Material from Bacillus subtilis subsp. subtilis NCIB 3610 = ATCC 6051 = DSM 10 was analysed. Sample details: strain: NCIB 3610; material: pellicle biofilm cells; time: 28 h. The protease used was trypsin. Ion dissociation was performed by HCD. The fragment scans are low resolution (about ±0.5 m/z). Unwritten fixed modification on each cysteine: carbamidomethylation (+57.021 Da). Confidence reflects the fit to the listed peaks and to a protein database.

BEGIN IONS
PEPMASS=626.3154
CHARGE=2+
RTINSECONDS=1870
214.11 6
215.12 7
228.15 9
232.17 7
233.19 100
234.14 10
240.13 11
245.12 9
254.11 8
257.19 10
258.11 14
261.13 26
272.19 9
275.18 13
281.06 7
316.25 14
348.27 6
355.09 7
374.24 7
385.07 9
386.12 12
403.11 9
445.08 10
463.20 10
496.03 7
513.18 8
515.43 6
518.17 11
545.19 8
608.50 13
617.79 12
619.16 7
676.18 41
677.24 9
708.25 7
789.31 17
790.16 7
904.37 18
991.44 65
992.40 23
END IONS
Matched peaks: y2 (275.18); y3 (403.11); y4 (518.17); y5 (619.16); y6 (676.18); y7 (789.31); y8 (904.37); y9 (991.44); y9++ (496.03); b2 (261.13); b3 (348.27); b4 (463.20); y2-H2O (257.19); y2-NH3 (258.11); y3-H2O (385.07); b4-H2O (445.08); a2 (233.19); y3-NH3 or y7-H2O++ (386.12); y6 isotope (677.24); y7 isotope (790.16); y9 isotope (992.40)
Best hit: FLSDLGTDQQK
Assignment confidence: almost certain, 99%
Lower-ranked matches: n/a
Mods: none; Molecular formula: C54H86N14O20; Calculated mass: 1250.6143 Da; Matched intensity: 72%; Cleavages seen: 8 of 10; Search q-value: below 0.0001; Measured neutral mass: 1250.616 Da